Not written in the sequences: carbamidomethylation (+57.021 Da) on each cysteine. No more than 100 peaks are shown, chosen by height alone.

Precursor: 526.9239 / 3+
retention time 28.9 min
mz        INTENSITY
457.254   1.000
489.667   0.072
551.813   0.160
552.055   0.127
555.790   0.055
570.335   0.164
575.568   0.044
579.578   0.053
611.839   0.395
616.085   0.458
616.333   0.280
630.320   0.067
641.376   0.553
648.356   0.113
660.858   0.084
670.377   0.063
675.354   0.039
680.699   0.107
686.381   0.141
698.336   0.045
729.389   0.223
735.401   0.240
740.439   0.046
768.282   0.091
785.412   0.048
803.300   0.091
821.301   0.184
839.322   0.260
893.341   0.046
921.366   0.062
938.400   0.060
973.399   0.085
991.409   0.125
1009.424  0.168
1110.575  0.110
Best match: EEYGQTVMAIFYK
Reliability: 55%
Other possibilities: none found
Measured neutral mass: 1577.750 Da
Marked peaks: 570.335 is y4; 641.376 is y5; 921.366 is b8-NH3; 938.400 is b8; 991.409 is b9-H2O; 1009.424 is b9

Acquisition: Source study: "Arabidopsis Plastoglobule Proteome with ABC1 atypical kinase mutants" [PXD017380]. This one is from Arabidopsis thaliana. Conditions of this sample: strain: Col-0; time: 2.5 weeks growth; medium: soil, 16 hour photoperiod. Digestion enzyme: trypsin. Note that the instrument was Q Exactive.